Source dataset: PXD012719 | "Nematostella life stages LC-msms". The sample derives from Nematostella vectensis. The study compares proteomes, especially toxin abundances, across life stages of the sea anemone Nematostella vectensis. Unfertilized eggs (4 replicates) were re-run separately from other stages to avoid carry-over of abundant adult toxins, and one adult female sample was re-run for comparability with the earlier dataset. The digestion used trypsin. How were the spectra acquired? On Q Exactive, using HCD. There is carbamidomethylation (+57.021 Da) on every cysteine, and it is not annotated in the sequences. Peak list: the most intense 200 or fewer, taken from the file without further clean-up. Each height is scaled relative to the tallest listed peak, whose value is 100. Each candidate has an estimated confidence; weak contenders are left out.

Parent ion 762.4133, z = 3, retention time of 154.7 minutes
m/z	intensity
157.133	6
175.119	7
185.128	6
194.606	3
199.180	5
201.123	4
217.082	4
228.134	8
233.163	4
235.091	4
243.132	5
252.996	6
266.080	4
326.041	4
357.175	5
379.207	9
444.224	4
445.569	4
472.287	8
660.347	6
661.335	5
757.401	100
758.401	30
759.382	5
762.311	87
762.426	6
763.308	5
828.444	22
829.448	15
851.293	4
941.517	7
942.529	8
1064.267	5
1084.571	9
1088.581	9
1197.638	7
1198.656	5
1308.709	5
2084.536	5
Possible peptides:
* ADTATGNILLNIFLAPGMPISR	probable
Modified residues: none
Monoisotopic mass: 2284.2249 Da
Error: -3.0 ppm
Explained intensity: 60%
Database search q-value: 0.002
Protein match: RanBD1 domain-containing protein (NEMVEDRAFT_v1g237429, A7SQ74)
Species: Nematostella vectensis
Measured neutral mass: 2284.218 Da
Order not shown by the fragments: A1-N11, G17-M18, P19-S21
Peak assignments: 157.133 internal LA-CO; 175.119 y1; 185.128 internal LA; 201.123 internal IS; 217.082 internal DT; 228.134 y4-NH3 2+; 379.207 y7 2+; 472.287 y4; 660.347 y6; 757.401 y7; 758.401 y7 13C; 828.444 y8; 829.448 y8 13C; 941.517 y9; 942.529 y9 13C; 1084.571 b11; 1088.581 y10; 1197.638 b12